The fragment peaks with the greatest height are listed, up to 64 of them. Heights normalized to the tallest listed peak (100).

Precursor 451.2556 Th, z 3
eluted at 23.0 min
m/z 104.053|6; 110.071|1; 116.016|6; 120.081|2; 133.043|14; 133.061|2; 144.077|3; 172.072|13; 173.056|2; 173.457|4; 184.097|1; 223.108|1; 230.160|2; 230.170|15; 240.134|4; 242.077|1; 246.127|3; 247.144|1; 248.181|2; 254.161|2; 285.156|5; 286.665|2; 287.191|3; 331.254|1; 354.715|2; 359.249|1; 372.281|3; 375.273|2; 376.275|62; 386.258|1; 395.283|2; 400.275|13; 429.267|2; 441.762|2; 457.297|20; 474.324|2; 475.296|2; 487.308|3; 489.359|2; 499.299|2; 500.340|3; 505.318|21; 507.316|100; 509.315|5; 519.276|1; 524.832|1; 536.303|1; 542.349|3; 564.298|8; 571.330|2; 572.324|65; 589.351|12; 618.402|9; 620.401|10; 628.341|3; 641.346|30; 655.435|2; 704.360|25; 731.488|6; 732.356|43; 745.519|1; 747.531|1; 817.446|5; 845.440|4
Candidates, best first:
#1 (+229.16)-GLGDC(+57.02)IMK(+229.16) (99%)
Modified residues: a TMT 6/10/11-plex tag on the N-terminus, carbamidomethylation on C5 and a TMT 6/10/11-plex tag on K8; Chemical formula: C52[13C]8H104N12[15N]2O16S2; Matched intensity: 68%; Bond coverage: 7 of 7; Residues whose order the peaks leave open: none
Assigned peaks:
m/z 104.053|6 "M immonium"; 110.071|1 "unassigned"; 116.016|6 "unassigned"; 120.081|2 "unassigned"; 133.043|14 "C(cam) immonium"; 133.061|2 "unassigned"; 144.077|3 "unassigned"; 172.072|13 "unassigned"; 173.056|2 "internal GD"; 173.457|4 "unassigned"; 184.097|1 "unassigned"; 223.108|1 "unassigned"; 230.160|2 "unassigned"; 230.170|15 "tag ion"; 240.134|4 "unassigned"; 242.077|1 "unassigned"; 246.127|3 "unassigned"; 247.144|1 "unassigned"; 248.181|2 "unassigned"; 254.161|2 "y2++"; 285.156|5 "unassigned"; 286.665|2 "unassigned"; 287.191|3 "b1"; 331.254|1 "unassigned"; 354.715|2 "unassigned"; 359.249|1 "y1-NH3"; 372.281|3 "a2"; 375.273|2 "unassigned"; 376.275|62 "y1"; 386.258|1 "unassigned"; 395.283|2 "unassigned"; 400.275|13 "b2"; 429.267|2 "unassigned"; 441.762|2 "unassigned"; 457.297|20 "b3"; 474.324|2 "unassigned"; 475.296|2 "unassigned"; 487.308|3 "unassigned"; 489.359|2 "unassigned"; 499.299|2 "unassigned"; 500.340|3 "unassigned"; 505.318|21 "unassigned"; 507.316|100 "y2"; 509.315|5 "unassigned"; 519.276|1 "unassigned"; 524.832|1 "unassigned"; 536.303|1 "unassigned"; 542.349|3 "unassigned"; 564.298|8 "unassigned"; 571.330|2 "unassigned"; 572.324|65 "b4"; 589.351|12 "unassigned"; 618.402|9 "unassigned"; 620.401|10 "y3"; 628.341|3 "unassigned"; 641.346|30 "unassigned"; 655.435|2 "unassigned"; 704.360|25 "a5"; 731.488|6 "unassigned"; 732.356|43 "b5"; 745.519|1 "unassigned"; 747.531|1 "unassigned"; 817.446|5 "a6"; 845.440|4 "b6"

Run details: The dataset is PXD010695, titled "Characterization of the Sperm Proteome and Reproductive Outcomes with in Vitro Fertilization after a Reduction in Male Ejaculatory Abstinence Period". Sampled organism(s): Homo sapiens. Conditions of this sample: material: sperm from semen; clinical group: normal. Cleaved with trypsin. Precursors were fragmented using HCD; instrument: Orbitrap Fusion.